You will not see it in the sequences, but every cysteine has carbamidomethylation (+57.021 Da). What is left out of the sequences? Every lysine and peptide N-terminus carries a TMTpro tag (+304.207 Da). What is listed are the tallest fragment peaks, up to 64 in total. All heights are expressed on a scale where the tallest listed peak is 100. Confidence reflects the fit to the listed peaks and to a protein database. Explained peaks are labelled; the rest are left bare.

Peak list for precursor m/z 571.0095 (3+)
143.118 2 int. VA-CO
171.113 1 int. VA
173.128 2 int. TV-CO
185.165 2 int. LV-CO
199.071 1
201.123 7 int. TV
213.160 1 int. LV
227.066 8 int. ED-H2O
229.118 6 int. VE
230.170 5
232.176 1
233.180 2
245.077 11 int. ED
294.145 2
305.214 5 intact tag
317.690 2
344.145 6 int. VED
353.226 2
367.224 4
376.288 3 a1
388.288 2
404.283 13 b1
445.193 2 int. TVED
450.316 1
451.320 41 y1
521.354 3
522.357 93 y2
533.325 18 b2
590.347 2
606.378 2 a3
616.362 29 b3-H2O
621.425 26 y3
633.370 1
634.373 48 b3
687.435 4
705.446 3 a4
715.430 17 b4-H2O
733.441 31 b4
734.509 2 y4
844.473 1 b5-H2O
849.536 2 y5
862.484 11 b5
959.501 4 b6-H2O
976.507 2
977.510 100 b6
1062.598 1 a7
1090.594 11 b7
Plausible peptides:
1) VETVEDLVAK (confident, 99%)
Mods: only the fixed ones
Chemical formula: C64[13C]14H133N13[15N]4O24
Calculated monoisotopic mass: 1710.0060 Da
Error: +0.4 ppm
Backbone bonds with an ion: 9 of 9
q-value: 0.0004
Organism: Python bivittatus
Order taken from the database: none

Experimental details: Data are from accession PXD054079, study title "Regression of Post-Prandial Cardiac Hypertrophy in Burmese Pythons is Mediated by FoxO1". Sample species: Python bivittatus. Recorded for this sample: material: heart ventricle tissue; mixed: pooled feeding timepoints (TMT multiplex). The sample was digested using trypsin. Source instrument: Q Exactive HF-X. Note that fragments of known charge are reported as if singly charged.